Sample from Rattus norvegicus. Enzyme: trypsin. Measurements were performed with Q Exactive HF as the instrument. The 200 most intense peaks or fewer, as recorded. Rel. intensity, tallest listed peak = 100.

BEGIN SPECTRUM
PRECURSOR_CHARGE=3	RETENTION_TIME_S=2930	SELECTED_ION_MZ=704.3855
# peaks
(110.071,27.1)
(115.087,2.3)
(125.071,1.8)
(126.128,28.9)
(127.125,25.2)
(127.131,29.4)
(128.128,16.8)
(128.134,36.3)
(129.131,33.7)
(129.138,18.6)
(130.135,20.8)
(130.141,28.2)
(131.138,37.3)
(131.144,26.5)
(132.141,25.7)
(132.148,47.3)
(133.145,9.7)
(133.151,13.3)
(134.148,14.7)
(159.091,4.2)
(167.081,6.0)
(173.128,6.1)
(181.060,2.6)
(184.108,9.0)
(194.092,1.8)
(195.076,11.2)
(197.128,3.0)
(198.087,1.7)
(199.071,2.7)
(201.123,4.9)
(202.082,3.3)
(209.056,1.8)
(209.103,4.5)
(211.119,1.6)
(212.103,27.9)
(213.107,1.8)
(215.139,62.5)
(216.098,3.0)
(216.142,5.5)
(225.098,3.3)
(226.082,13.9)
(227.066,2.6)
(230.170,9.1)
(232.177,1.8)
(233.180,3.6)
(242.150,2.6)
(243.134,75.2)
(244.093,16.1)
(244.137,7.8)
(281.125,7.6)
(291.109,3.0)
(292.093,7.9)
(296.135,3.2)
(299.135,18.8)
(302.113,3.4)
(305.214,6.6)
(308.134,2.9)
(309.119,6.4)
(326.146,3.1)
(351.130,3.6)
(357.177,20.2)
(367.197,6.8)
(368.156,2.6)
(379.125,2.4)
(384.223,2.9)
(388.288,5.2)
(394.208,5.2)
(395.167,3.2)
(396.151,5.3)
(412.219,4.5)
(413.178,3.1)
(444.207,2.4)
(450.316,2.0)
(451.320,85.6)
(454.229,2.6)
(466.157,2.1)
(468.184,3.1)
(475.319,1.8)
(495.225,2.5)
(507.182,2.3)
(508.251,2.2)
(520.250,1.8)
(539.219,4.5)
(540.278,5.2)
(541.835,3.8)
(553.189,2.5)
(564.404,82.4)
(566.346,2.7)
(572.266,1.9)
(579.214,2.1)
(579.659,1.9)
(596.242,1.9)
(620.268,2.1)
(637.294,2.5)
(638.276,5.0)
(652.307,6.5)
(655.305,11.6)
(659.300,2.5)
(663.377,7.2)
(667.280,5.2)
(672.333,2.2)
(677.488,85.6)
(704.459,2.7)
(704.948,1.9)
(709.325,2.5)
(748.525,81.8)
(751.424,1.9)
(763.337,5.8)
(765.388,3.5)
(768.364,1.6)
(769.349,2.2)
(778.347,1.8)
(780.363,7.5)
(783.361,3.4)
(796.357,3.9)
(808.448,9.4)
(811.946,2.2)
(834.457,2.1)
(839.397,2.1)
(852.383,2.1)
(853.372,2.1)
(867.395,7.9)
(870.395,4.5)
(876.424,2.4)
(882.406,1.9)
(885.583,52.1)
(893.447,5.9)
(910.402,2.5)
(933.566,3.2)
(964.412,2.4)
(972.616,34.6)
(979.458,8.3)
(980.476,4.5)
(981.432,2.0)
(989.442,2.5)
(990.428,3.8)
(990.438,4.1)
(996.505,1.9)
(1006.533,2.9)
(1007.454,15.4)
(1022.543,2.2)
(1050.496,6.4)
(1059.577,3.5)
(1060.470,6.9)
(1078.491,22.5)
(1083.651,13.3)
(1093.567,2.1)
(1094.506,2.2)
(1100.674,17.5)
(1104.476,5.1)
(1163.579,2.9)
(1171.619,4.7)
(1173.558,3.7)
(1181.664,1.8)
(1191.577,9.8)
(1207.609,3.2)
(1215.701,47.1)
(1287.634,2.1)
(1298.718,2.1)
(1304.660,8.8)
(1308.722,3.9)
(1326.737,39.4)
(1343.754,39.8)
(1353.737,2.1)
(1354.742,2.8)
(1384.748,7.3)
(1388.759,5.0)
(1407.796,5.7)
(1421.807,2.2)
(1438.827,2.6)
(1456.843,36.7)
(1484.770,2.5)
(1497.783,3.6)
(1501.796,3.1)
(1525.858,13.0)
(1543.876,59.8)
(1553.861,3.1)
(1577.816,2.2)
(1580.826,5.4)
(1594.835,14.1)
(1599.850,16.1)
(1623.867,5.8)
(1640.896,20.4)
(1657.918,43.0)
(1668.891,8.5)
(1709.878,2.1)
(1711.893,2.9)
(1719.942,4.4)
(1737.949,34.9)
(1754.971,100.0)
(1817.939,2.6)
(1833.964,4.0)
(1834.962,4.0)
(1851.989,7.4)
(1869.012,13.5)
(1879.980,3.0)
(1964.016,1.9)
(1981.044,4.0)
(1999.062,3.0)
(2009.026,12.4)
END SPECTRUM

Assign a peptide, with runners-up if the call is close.
1. IENPNSLQDQSHALLK(tmtpro)	near certain, 99%

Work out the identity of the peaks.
{"1754.97": "y13", "451.32": "y1", "677.49": "y3", "564.40": "y2", "748.53": "y4", "243.13": "b2", "215.14": "a2", "1543.88": "y11", "885.58": "y5", "132.15": "reporter ion", "1215.70": "y8", "1657.92": "y12", "1343.75": "y9", "1326.74": "y9-NH3", "131.14": "reporter ion", "1456.84": "y10", "128.13": "reporter ion", "1737.95": "y13-NH3", "972.62": "y6", "129.13": "reporter ion", "127.13": "reporter ion", "126.13": "reporter ion", "130.14": "reporter ion", "212.10": "int(NP)", "110.07": "imm. H", "131.14": "reporter ion", "132.14": "reporter ion", "127.13": "reporter ion", "130.14": "reporter ion", "1640.90": "y12-NH3", "357.18": "b3", "299.14": "int(PNS)", "129.14": "reporter ion", "1100.67": "y7", "128.13": "reporter ion", "244.09": "int(EN)", "134.15": "reporter ion", "226.08": "int(EN-H2O)", "1869.01": "y14", "1083.65": "y7-NH3", "133.15": "reporter ion", "1525.86": "y11-H2O", "655.31": "b6", "133.15": "reporter ion", "184.11": "int(NP-CO)", "244.14": "b2 iso1", "281.13": "int(PNS-H2O)", "1851.99": "y14-NH3", "663.38": "y9-H2O(2+)", "305.21": "tag ion", "173.13": "int(SL-CO)", "216.14": "a2 iso1", "540.28": "int(PNSLQ)", "638.28": "b6-NH3", "201.12": "int(SL)", "412.22": "int(PNSL)", "209.10": "int(HA)", "1981.04": "y15-NH3", "541.84": "y7-H2O(2+)", "225.10": "int(SH)", "202.08": "int(NS)", "296.14": "int(SHA)", "468.18": "int(DQSH)", "413.18": "int(NPNS)", "326.15": "int(NPN)", "216.10": "int(QS)", "1438.83": "y10-H2O", "242.15": "int(LQ)", "454.23": "b4", "637.29": "b6-H2O", "709.33": "b13-NH3(2+)", "444.21": "int(SLQD)", "213.11": "int(NP) iso1", "198.09": "int(QS-H2O)"}

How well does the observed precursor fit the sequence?
Error in ppm: +0.2 (calculated m/z 704.3854).